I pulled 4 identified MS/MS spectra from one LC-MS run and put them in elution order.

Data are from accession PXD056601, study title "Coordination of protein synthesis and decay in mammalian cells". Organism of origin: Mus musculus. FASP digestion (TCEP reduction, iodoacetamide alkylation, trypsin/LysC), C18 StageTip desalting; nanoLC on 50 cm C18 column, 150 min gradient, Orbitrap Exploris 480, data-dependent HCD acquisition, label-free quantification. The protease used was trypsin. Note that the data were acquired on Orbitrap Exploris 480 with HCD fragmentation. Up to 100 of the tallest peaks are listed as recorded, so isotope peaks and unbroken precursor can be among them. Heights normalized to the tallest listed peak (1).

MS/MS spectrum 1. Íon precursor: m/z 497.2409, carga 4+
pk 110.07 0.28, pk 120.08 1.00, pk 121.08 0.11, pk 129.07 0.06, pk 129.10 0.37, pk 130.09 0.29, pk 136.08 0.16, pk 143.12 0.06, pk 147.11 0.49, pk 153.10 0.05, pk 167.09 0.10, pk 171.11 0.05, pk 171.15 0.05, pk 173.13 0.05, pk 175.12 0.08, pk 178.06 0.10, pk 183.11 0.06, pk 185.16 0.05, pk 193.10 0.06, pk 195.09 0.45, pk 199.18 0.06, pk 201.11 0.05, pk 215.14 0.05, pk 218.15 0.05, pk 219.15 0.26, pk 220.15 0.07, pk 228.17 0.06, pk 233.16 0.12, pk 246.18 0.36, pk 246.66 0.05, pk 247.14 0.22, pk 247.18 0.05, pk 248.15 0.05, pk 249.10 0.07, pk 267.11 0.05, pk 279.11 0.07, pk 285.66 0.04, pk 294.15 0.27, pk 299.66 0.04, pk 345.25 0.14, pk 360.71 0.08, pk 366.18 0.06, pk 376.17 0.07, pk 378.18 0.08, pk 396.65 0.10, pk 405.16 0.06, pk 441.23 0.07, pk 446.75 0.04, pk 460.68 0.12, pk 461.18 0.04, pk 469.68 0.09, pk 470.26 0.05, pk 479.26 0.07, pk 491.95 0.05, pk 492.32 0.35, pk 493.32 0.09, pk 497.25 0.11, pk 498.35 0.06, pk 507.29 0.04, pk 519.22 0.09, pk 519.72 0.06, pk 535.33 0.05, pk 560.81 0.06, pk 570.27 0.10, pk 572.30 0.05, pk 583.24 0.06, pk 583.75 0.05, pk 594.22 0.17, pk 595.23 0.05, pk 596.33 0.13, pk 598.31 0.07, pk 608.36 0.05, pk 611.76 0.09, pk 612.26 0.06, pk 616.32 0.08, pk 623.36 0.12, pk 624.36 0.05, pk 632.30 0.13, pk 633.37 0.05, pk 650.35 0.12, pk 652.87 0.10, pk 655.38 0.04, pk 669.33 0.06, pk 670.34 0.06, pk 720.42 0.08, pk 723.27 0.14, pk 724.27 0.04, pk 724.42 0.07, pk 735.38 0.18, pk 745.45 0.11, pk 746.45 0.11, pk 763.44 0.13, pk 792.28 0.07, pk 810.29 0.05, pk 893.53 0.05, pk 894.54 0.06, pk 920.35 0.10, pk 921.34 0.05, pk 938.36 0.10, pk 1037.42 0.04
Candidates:
1. GHVFEESQVAGTPMFVVK with an aluminium ion in place of three protons (+23.958 Da); the site is not settled [90%]
Protein: Elongation factor 2 (Eef2, P58252)
Organism: Mus musculus
Observed mass: 1984.934 Da
Labelled peaks:
| m/z | ion |
|---|---|
| 120.08 | imm. F |
| 147.11 | y(1) |
| 195.09 | b(2) |
| 129.10 | y(1)-H2O |
| 246.18 | y(2) |
| 492.32 | y(4) |
| 130.09 | y(1)-NH3 |
| 110.07 | imm. H |
| 294.15 | b(3) |
| 219.15 | internal VF-CO |
| 247.14 | internal VF |
| 594.22 | b(5) |
| 345.25 | y(3) |
| 723.27 | b(6) |
| 460.68 | b(8)-H2O++ |
| 623.36 | y(5) |
| 121.08 | imm. F isotope |
| 167.09 | a(2) |
| 396.65 | b(7)-H2O++ |
| 920.35 | b(8)-H2O |
| 938.36 | b(8) |
| 469.68 | b(8)++ |
| 493.32 | y(4) isotope |
| 519.22 | b(9)++ |
| 360.71 | y(6)++ |
| 720.42 | y(6) |
| 441.23 | b(4) |
| 279.11 | internal MF |
| 220.15 | internal VF-CO isotope |
| 792.28 | b(7)-H2O |
| 376.17 | internal PMF |
| 129.07 | internal AG |
| 583.24 | b(11)++ |
| 228.17 | y(2)-H2O |
| 143.12 | internal VA-CO |
| 519.72 | b(9)++ isotope |
| 171.11 | internal VA |
| 595.23 | b(5) isotope |
| 248.15 | internal VF isotope |
| 173.13 | y(3)++ |
| 246.66 | y(4)++ |
| 583.75 | b(11)++ isotope |
| 247.18 | y(2) isotope |
| 624.36 | y(5) isotope |
| 461.18 | b(8)-H2O++ isotope |
| 724.27 | b(6) isotope |
| 1037.42 | b(9) |

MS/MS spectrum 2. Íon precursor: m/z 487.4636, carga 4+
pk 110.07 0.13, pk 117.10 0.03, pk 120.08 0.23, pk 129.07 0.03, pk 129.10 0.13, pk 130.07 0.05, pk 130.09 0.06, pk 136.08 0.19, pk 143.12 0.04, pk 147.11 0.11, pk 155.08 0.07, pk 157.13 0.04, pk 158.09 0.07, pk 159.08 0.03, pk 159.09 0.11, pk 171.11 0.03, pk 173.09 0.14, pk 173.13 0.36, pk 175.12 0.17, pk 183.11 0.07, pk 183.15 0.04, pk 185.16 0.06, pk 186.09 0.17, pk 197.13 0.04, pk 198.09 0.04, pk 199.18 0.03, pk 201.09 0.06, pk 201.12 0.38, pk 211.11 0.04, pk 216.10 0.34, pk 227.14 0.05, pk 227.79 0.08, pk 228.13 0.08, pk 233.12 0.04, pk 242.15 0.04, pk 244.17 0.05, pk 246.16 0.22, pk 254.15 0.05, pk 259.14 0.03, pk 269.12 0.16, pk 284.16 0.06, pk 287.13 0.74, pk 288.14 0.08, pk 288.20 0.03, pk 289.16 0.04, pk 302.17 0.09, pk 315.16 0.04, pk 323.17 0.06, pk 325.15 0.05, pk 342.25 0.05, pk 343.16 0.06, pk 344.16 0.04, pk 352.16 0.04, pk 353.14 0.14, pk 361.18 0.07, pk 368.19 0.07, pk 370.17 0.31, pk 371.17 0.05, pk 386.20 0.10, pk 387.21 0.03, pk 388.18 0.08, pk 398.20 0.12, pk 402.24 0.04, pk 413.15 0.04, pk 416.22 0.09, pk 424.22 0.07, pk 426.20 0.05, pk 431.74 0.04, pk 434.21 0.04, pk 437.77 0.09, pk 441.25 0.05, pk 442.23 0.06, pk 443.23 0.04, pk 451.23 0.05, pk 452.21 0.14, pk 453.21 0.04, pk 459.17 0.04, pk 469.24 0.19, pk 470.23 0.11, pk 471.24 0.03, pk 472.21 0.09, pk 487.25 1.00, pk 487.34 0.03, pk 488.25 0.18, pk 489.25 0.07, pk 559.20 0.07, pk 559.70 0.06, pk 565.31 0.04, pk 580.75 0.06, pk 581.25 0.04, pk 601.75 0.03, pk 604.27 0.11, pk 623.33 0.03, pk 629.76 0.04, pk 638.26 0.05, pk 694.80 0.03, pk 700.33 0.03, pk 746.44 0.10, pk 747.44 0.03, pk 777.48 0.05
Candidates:
1. AEDGSVIDYELIDQDAR and a potassium ion in place of a proton (+37.956 Da), position not fixed by the fragments [90%]
Protein: Annexin A2 (Anxa2, P07356)
Organism: Mus musculus
Observed mass: 1945.825 Da
Labelled peaks:
| m/z | ion |
|---|---|
| 246.16 | y(2) |
| 136.08 | imm. Y |
| 175.12 | y(1) |
| 173.09 | a(2) |
| 604.27 | y(5) |
| 472.21 | y(4)-NH3 |
| 489.25 | y(4) |
| 361.18 | y(3) |
| 158.09 | y(1)-NH3 |
| 580.75 | y(9)++ |
| 201.09 | b(2) |
| 638.26 | y(10)++ |
| 629.76 | y(10)-NH3++ |
| 581.25 | y(9)++ isotope |
| 344.16 | y(3)-NH3 |
| 700.33 | y(6)-NH3 |
| 694.80 | y(11)++ |

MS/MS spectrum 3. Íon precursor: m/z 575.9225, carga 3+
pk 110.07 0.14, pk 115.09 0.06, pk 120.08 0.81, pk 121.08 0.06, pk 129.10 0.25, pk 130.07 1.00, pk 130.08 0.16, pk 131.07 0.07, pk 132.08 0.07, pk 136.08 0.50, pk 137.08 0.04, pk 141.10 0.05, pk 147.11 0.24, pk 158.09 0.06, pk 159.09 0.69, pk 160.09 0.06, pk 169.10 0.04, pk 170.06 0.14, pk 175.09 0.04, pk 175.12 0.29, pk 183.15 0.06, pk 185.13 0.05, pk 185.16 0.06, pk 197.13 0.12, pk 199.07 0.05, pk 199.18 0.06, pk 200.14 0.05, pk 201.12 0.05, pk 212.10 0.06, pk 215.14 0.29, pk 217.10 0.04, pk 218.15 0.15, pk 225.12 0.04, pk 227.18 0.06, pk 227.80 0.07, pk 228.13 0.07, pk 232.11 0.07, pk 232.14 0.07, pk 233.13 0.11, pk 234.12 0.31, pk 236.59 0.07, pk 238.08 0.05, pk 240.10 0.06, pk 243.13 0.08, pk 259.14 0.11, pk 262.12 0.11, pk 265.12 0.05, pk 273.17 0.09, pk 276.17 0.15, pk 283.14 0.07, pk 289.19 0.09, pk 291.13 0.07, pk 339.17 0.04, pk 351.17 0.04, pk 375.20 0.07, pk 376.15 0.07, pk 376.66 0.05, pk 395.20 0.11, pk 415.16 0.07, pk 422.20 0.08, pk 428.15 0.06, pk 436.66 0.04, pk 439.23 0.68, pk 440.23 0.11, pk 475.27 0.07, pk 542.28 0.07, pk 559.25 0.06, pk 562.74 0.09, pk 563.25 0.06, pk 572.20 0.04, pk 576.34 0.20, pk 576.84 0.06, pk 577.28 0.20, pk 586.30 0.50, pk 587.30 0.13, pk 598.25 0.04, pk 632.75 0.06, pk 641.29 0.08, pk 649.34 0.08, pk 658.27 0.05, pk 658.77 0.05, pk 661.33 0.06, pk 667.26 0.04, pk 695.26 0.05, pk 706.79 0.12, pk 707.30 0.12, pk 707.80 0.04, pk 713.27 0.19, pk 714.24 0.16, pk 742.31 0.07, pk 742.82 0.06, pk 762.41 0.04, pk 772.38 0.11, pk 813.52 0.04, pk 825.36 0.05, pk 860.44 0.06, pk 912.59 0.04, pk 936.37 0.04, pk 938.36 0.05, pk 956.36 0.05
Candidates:
1. ELAPYDENWFYTR and a sodium ion in place of a proton (+21.982 Da), position not fixed by the fragments [90%]
Protein: Small ribosomal subunit protein eS19 (Rps19, Q9CZX8)
Organism: Mus musculus
Observed mass: 1724.746 Da
Labelled peaks:
| m/z | ion |
|---|---|
| 120.08 | imm. F |
| 159.09 | imm. W |
| 439.23 | y(3) |
| 586.30 | y(4) |
| 136.08 | imm. Y |
| 175.12 | y(1) |
| 215.14 | a(2) |
| 276.17 | y(2) |
| 587.30 | y(4) isotope |
| 706.79 | y(10)++ |
| 707.30 | y(10)++ isotope |
| 440.23 | y(3) isotope |
| 259.14 | y(2)-NH3 |
| 772.38 | y(5) |
| 422.20 | y(3)-NH3 |
| 243.13 | b(2) |
| 376.15 | internal PYD |
| 742.31 | y(11)++ |
| 742.82 | y(11)++ isotope |
| 160.09 | imm. W isotope |
| 121.08 | imm. F isotope |
| 158.09 | y(1)-NH3 |
| 658.77 | y(9)++ isotope |
| 185.13 | internal LA |
| 141.10 | internal AP-CO |
| 658.27 | y(9)++ |
| 265.12 | internal YT |
| 707.80 | y(10)++ 2nd isotope |
| 225.12 | b(2)-H2O |
| 137.08 | imm. Y isotope |
| 936.37 | b(8)-H2O |
| 169.10 | internal AP |

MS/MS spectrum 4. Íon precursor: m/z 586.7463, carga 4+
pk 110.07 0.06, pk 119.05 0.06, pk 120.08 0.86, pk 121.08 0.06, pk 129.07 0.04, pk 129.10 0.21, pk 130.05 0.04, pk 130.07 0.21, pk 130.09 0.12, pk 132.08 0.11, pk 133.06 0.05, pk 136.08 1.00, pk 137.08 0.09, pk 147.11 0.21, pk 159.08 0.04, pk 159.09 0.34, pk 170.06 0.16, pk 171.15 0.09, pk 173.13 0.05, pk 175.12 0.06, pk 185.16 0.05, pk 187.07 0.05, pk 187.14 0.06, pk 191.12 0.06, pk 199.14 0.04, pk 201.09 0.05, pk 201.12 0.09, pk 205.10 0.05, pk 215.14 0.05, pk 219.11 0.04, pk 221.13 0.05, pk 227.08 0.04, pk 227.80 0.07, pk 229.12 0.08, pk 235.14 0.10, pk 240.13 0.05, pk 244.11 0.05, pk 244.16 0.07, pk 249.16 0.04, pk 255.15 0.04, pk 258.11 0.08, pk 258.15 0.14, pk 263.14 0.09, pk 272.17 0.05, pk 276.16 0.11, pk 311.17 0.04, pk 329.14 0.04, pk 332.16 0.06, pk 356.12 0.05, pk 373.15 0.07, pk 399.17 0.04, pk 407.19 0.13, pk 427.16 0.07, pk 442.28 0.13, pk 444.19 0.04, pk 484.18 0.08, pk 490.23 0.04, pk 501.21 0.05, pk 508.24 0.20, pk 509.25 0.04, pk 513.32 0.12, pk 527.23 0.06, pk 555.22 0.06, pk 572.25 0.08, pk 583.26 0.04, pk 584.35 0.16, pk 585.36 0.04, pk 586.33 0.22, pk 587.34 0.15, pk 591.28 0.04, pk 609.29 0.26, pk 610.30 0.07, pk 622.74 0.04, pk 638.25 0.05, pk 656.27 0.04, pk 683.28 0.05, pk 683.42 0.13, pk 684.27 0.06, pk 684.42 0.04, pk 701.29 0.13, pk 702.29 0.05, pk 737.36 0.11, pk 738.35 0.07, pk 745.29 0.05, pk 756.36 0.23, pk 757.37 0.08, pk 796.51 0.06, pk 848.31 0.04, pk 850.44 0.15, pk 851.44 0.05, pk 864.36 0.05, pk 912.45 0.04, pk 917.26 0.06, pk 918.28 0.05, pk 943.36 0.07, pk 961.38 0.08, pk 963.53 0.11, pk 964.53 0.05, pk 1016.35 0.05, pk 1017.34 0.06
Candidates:
1. WGEAGAEYVVESTGVFTTMEK plus an iron(III) ion in place of three protons (+52.911 Da), site not determined [90%]
Observed mass: 2342.956 Da
Labelled peaks:
| m/z | ion |
|---|---|
| 136.08 | imm. Y |
| 120.08 | imm. F |
| 159.09 | imm. W |
| 609.29 | y(5) |
| 756.36 | y(6) |
| 147.11 | y(1) |
| 129.10 | y(1)-H2O |
| 508.24 | y(4) |
| 258.15 | y(2)-H2O |
| 407.19 | y(3) |
| 130.09 | y(1)-NH3 |
| 276.16 | y(2) |
| 235.14 | internal YV-CO |
| 201.12 | internal VE-CO |
| 137.08 | imm. Y isotope |
| 171.15 | internal VV-CO |
| 263.14 | internal YV |
| 572.25 | b(6) |
| 229.12 | internal VE |
| 757.37 | y(6) isotope |
| 258.11 | internal GEA |
| 738.35 | y(6)-H2O |
| 610.30 | y(5) isotope |
| 373.15 | b(3) |
| 1017.34 | b(9) isotope |
| 917.26 | b(8) |
| 121.08 | imm. F isotope |
| 501.21 | b(5) |
| 244.11 | b(2) |
| 1016.35 | b(9) |
| 201.09 | internal EA |
| 129.07 | internal AG |
| 199.14 | internal VV |
| 912.45 | y(8) |
| 159.08 | internal TG |
| 490.23 | y(4)-H2O |
| 509.25 | y(4) isotope |
| 444.19 | b(4) |
| 329.14 | internal EAGA |
| 591.28 | y(5)-H2O |